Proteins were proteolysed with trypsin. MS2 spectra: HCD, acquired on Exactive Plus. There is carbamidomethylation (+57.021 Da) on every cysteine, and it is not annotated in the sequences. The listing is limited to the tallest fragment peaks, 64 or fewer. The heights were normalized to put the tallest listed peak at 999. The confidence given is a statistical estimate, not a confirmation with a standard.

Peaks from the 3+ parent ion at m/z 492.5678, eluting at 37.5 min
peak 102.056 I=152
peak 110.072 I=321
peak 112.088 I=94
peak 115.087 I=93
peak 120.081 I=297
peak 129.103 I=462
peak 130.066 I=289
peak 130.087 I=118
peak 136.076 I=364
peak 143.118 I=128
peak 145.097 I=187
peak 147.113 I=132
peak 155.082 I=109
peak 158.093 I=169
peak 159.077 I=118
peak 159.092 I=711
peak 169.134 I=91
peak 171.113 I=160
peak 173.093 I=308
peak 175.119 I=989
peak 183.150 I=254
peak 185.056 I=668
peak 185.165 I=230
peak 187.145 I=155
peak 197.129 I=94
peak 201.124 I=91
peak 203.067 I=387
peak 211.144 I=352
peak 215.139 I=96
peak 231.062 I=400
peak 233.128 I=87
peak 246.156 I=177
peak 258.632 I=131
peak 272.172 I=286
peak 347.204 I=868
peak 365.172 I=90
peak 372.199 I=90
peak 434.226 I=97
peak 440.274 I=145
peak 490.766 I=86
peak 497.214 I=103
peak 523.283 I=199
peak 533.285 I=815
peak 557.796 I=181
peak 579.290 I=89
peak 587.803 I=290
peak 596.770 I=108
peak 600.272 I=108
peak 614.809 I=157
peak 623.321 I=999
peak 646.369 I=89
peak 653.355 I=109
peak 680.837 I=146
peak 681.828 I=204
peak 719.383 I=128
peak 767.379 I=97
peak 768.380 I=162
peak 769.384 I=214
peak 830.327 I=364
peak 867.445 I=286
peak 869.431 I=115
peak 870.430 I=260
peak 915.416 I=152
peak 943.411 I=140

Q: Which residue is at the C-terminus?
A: R = arginine.

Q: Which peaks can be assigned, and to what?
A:
102.056,imm E
112.088,imm R-NH3
145.097,internal TA-CO
155.082,internal TA-H2O
158.093,y1-NH3
159.092,imm W
173.093,internal TA
175.119,y1
203.067,a2
231.062,b2
246.156,y2
258.632,y4-NH3 2+
347.204,y3
372.199,y6-NH3 2+
523.283,y8 2+
533.285,y4
579.290,y9-NH3 2+
587.803,y9 2+
614.809,y10-NH3 2+
623.321,y10 2+
646.369,y5
680.837,y11 2+
830.327,b7
915.416,a8
943.411,b8

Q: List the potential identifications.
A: DDAERENLWTAR
Estimated confidence: secure, 99%